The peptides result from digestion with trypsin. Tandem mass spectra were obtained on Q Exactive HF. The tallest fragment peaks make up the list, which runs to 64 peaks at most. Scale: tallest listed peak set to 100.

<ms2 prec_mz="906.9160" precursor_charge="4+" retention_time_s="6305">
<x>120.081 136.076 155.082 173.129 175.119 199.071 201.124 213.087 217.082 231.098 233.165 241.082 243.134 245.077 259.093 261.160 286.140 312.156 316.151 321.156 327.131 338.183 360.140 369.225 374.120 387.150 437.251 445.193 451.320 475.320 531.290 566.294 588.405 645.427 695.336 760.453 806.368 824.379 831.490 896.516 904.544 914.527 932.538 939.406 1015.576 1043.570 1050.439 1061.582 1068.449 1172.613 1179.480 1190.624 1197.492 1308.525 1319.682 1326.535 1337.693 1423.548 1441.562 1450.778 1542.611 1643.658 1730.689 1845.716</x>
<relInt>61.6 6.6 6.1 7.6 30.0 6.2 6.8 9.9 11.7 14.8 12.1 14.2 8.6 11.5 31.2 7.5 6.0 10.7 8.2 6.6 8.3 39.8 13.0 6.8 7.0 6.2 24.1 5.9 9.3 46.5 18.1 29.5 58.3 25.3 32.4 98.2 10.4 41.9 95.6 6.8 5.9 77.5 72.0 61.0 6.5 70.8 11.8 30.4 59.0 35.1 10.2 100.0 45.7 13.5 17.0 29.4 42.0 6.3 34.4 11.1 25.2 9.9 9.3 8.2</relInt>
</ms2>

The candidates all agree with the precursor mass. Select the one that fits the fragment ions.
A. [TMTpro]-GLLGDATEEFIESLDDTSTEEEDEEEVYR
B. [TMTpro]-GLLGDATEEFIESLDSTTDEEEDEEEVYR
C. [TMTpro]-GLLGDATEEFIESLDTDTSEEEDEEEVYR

Option B. b and y ions with a match: 22 for A, 25 for B and 22 for C.

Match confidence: high, 99%
Identified fragments:
* 175.12 = y1
* 338.18 = y2
* 437.25 = y3
* 566.29 = y4
* 695.34 = y5
* 824.38 = y6
* 939.41 = y7
* 1068.45 = y8
* 1197.49 = y9
* 1326.54 = y10
* 1441.56 = y11
* 1542.61 = y12
* 1643.66 = y13
* 1730.69 = y14
* 1845.72 = y15
* 475.32 = b2
* 588.41 = b3
* 645.43 = b4
* 760.45 = b5
* 831.49 = b6
* 932.54 = b7
* 1061.58 = b8
* 1190.62 = b9
* 1337.69 = b10
* 1450.78 = b11
* 321.16 = y2-NH3
* 806.37 = y6-H2O
* 1050.44 = y8-H2O
* 1179.48 = y9-H2O
* 1308.53 = y10-H2O
* 1423.55 = y11-H2O
* 914.53 = b7-H2O
* 1043.57 = b8-H2O
* 1172.61 = b9-H2O
* 1319.68 = b10-H2O
* 904.54 = a7
* 173.13 = int SL-CO
* 199.07 = int ES-H2O
* 201.12 = int SL
* 213.09 = int TE-H2O
* 217.08 = int ES
* 231.10 = int TE
* 233.17 = int FI-CO
* 241.08 = int EE-H2O
* 243.13 = int IE
* 245.08 = int DE
* 259.09 = int EE
* 261.16 = int FI
* 286.14 = int LGD
* 316.15 = int SLD
* 360.14 = int TEE
* 374.12 = int DEE
* 445.19 = int ESLD
* 120.08 = imm. F
* 136.08 = imm. Y